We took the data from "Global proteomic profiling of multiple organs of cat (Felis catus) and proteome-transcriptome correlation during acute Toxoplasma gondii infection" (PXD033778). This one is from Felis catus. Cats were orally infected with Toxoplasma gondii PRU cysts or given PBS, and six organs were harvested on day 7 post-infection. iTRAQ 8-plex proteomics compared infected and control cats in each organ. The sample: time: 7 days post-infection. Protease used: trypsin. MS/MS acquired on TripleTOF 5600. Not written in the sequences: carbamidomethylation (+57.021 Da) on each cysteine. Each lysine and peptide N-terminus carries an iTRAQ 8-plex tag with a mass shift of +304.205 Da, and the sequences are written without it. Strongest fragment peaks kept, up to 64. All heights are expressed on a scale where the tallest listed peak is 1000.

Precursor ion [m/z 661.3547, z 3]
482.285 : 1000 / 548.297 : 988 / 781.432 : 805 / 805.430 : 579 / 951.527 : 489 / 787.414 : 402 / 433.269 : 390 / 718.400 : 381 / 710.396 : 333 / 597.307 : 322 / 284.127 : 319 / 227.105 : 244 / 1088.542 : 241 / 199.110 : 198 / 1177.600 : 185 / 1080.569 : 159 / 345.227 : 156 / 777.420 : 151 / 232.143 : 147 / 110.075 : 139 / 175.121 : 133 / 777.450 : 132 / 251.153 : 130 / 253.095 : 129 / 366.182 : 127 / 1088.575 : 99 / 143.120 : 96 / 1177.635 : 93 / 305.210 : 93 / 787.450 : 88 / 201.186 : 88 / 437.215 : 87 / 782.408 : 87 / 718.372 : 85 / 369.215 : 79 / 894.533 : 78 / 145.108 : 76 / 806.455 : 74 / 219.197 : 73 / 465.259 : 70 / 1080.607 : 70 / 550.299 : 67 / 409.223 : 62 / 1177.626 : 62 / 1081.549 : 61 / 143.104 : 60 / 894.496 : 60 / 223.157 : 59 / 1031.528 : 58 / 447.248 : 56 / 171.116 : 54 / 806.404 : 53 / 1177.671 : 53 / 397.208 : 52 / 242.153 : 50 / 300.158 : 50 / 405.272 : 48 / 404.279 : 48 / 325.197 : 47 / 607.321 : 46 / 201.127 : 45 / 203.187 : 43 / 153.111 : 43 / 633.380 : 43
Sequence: QDLGSPEGIALDHLGR
Confidence: 0.99
Close rivals: none found
Mods: only the fixed ones | Molecular formula: C78[13C]7H140N25[15N]O28 | Calculated monoisotopic mass: 1981.0536 Da | Explained intensity: 66% | Bonds covered: 14 of 15 | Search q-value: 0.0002 | Species: Felis catus | Precursor neutral mass: 1981.042 Da | Order not fixed by the main ion series: L3-G4
Annotation:
482.285 : 1000 <y4> / 548.297 : 988 <b2> / 781.432 : 805 <y7> / 805.430 : 579 <b5> / 951.527 : 489 <y9> / 787.414 : 402 <b5-H2O> / 433.269 : 390 <b1> / 718.400 : 381 <b4> / 710.396 : 333 <y6> / 597.307 : 322 <y5> / 284.127 : 319 <?> / 227.105 : 244 <?> / 1088.542 : 241 <b8> / 199.110 : 198 <?> / 1177.600 : 185 <?> / 1080.569 : 159 <y10> / 345.227 : 156 <y3> / 777.420 : 151 <?> / 232.143 : 147 <y2> / 110.075 : 139 <?> / 175.121 : 133 <y1> / 777.450 : 132 <?> / 251.153 : 130 <?> / 253.095 : 129 <?> / 366.182 : 127 <?> / 1088.575 : 99 <?> / 143.120 : 96 <?> / 1177.635 : 93 <y11> / 305.210 : 93 <cleaved tag> / 787.450 : 88 <?> / 201.186 : 88 <?> / 437.215 : 87 <internal ALDH> / 782.408 : 87 <?> / 718.372 : 85 <?> / 369.215 : 79 <?> / 894.533 : 78 <y8> / 145.108 : 76 <?> / 806.455 : 74 <?> / 219.197 : 73 <?> / 465.259 : 70 <y4-NH3> / 1080.607 : 70 <?> / 550.299 : 67 <?> / 409.223 : 62 <?> / 1177.626 : 62 <?> / 1081.549 : 61 <?> / 143.104 : 60 <?> / 894.496 : 60 <?> / 223.157 : 59 <?> / 1031.528 : 58 <b7> / 447.248 : 56 <?> / 171.116 : 54 <?> / 806.404 : 53 <?> / 1177.671 : 53 <?> / 397.208 : 52 <internal PEGI> / 242.153 : 50 <?> / 300.158 : 50 <?> / 405.272 : 48 <a1> / 404.279 : 48 <?> / 325.197 : 47 <?> / 607.321 : 46 <?> / 201.127 : 45 <?> / 203.187 : 43 <?> / 153.111 : 43 <?> / 633.380 : 43 <a3>